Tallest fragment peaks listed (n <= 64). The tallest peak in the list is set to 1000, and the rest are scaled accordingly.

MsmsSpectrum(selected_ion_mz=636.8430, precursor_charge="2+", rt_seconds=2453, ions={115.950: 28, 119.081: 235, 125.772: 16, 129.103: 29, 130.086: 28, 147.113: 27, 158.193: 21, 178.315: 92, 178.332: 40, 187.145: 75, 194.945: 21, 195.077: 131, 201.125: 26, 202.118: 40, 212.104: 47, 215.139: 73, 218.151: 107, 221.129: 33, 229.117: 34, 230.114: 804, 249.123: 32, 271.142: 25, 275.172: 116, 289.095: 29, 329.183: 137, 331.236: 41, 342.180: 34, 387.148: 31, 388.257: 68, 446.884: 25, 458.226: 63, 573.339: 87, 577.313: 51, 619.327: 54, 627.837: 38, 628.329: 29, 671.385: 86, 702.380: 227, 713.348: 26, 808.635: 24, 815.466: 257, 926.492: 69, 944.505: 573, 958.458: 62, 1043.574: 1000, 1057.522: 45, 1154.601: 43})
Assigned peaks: 147.11 [y1+ +K] | 218.15 [y2+ +A] | 331.24 [y3+ +I] | 573.34 [y5+ +NQ] | 702.38 [y6+ +E] | 815.47 [y7+ +L] | 944.51 [y8+ +E] | 1043.57 [y9+ +V] | 230.11 [b2+ +TQ] | 329.18 [b3+ +V] | 458.23 [b4+ +E] | 129.10 [y1-H2O+] | 130.09 [y1-NH3+] | 201.13 [y2-NH3+] | 926.49 [y8-H2O+] | 1154.60 [y10-NH3+] | 577.31 [y10-H2O++] | 212.10 [b2-H2O+] | 202.12 [a2+] | 627.84 [parent-H2O++] | 628.33 [parent-NH3++] | 229.12 [int(VE)]
Best hit: TQVELENQIAK - 0.99
Modified residues: none
Elemental formula: C54H93N15O20
Theoretical neutral mass: 1271.6721 Da
Share of listed intensity explained: 73%
Bond coverage: 8 of 10
Measured neutral mass: 1271.671 Da
Residues whose order the peaks leave open: T1-Q2, N7-Q8

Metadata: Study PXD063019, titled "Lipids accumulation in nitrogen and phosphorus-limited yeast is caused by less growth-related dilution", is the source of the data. The study's record names Yarrowia lipolytica and Rhodotorula toruloides. Sample conditions: strain: IFO0880; material: cells; method: label-free data-dependent acquisition, Orbitrap Fusion Lumos. Enzymatic digestion was performed using trypsin. Precursors were fragmented using HCD.